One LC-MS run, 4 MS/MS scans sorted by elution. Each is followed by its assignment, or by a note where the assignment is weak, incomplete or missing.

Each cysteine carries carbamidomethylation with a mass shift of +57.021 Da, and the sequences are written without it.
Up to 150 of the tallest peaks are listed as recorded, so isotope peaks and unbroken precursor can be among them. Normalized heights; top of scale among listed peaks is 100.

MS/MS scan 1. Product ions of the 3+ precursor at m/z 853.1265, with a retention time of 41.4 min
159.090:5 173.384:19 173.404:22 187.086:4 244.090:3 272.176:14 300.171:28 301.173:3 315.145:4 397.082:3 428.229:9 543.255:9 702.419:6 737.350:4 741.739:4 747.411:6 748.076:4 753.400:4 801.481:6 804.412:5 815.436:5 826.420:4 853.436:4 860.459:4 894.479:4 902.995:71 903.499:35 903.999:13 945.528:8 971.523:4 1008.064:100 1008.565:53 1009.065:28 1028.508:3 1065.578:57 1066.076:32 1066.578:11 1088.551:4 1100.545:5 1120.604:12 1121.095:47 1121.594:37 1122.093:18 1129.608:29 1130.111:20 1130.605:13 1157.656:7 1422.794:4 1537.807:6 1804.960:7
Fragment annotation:
| m/z | ion |
|---|---|
| 945.528 | y(9) |
| 1422.794 | y(13) |
| 1537.807 | y(14) |
| 1804.960 | y(17) |
| 902.995 | y(17)^2 |
| 1008.064 | y(19)^2 |
| 1065.578 | y(20)^2 |
| 1129.608 | y(21)^2 |
| 815.436 | y(22)^3 |
| 300.171 | b(2) |
| 428.229 | b(3) |
| 543.255 | b(4) |
| 753.400 | b(6) |
| 894.479 | y(17)-NH3^2 |
| 1120.604 | y(21)-H2O^2 |
| 1121.095 | y(21)-NH3^2 |
| 272.176 | a(2) |
| 315.145 | internal WQ |
| 159.090 | W immonium |
| 301.173 | b(2) M+1 |
| 903.499 | y(17)^2 M+1 |
| 903.999 | y(17)^2 M+2 |
| 1008.565 | y(19)^2 M+1 |
| 1009.065 | y(19)^2 M+2 |
| 1066.076 | y(20)^2 M+1 |
| 1066.578 | y(20)^2 M+2 |
| 1121.594 | y(21)-NH3^2 M+1 |
| 1122.093 | y(21)-NH3^2 M+2 |
| 1130.111 | y(21)^2 M+1 |
| 1130.605 | y(21)^2 M+2 |
Sequence: IWQDPIPAVDHQLVSEADIAVLK (prob. 0.90)
Modifications: none
Calculated mass: 2556.3588 Da
Taxon: Ferrimicrobium acidiphilum
Termini: one end was not made by the enzyme
Residues whose order the peaks leave open: P5-I6, P7-V9, H11-V14, S15-K23

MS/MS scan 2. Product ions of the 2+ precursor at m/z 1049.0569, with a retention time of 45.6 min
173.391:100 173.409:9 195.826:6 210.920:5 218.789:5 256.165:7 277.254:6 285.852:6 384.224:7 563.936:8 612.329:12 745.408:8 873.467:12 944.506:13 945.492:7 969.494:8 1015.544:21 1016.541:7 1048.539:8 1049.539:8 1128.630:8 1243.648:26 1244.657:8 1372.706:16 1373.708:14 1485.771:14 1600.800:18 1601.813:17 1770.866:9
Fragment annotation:
| m/z | ion |
|---|---|
| 745.408 | y(7) |
| 873.467 | y(8) |
| 944.506 | y(9) |
| 1015.544 | y(10) |
| 1128.630 | y(11) |
| 1243.648 | y(12) |
| 1372.706 | y(13) |
| 1485.771 | y(14) |
| 1600.800 | y(15) |
| 256.165 | b(3) |
| 384.224 | b(5) |
| 612.329 | b(7) |
| 969.494 | b(10) |
| 1016.541 | y(10) M+1 |
| 1244.657 | y(12) M+1 |
| 1373.708 | y(13) M+1 |
| 1601.813 | y(15) M+1 |
Sequence: LAAAGLDLEDLAAQLQ(+0.98)VEGAK (prob. 0.85); LAAAGLDLEDLAAQ(+0.98)LQVEGAK (prob. 0.05)
Modifications: deamidation on Q16
Calculated mass: 2096.1001 Da
Taxon: Ferrimicrobium acidiphilum
Residues whose order the peaks leave open: L1-A3, A4-G5, L15-K21

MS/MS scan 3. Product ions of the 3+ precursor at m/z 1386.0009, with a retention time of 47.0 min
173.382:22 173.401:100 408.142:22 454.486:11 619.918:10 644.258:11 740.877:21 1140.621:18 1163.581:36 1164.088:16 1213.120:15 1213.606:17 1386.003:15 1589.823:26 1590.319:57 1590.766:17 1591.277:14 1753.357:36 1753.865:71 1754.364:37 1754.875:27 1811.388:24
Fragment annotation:
| m/z | ion |
|---|---|
| 1140.621 | y(11) |
| 740.877 | y(14)^2 |
| 1163.581 | y(21)^2 |
| 1213.120 | y(22)^2 |
| 1589.823 | y(29)^2 |
| 1753.357 | y(32)^2 |
| 408.142 | internal YED |
| 1164.088 | y(21)^2 M+1 |
| 1590.319 | y(29)^2 M+1 |
| 1753.865 | y(32)^2 M+1 |
| 1754.364 | y(32)^2 M+2 |
| 1754.875 | y(32)^2 M+3 |
Sequence: EIYEDPDDPDESVLLVANDRFELPGWPSNTPIADLGR at M+1 (prob. 0.60)

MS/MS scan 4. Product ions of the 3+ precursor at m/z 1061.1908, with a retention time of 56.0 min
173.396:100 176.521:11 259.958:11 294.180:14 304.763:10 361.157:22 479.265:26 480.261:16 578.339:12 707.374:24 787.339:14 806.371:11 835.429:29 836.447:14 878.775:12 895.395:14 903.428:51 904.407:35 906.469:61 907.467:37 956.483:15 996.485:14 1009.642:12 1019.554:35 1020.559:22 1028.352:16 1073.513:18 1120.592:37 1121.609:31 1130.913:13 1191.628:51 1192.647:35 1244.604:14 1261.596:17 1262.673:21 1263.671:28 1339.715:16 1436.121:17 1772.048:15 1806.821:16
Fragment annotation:
| m/z | ion |
|---|---|
| 294.180 | y(2) |
| 479.265 | y(4) |
| 578.339 | y(5) |
| 707.374 | y(6) |
| 835.429 | y(7) |
| 906.469 | y(8) |
| 1019.554 | y(9) |
| 1120.592 | y(10) |
| 1191.628 | y(11) |
| 1262.673 | y(12) |
| 996.485 | y(19)^2 |
| 361.157 | b(3) |
| 903.428 | b(9) |
| 1261.596 | b(13) |
| 1806.821 | b(18) |
| 787.339 | b(8)-NH3 |
| 1244.604 | b(13)-NH3 |
| 907.467 | y(8) M+1 |
| 1020.559 | y(9) M+1 |
| 1263.671 | y(12) M+1 |
Sequence: M(+15.99)NVSN(+0.98)GALVSSLASDDLDLAATLAQEVNAFK (prob. 0.85)
Modifications: oxidation on M1 and deamidation on N5
Calculated mass: 3180.5496 Da
Taxon: Ferrimicrobium acidiphilum
Residues whose order the peaks leave open: M1-V3, S4-V9, S10-L12, S14-D18, N28-A29, F30-K31

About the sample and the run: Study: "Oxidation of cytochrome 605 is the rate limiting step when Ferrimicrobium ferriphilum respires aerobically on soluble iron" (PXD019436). Organism: Ferrimicrobium acidiphilum DSM 19497. Experimental condition: run type: fraction series; strain: DSM 19497; material: cells; fraction: basic reverse phase fraction 11. Digestion of the proteins employed trypsin. The measurements used Orbitrap Fusion as the mass spectrometer and HCD for fragmentation.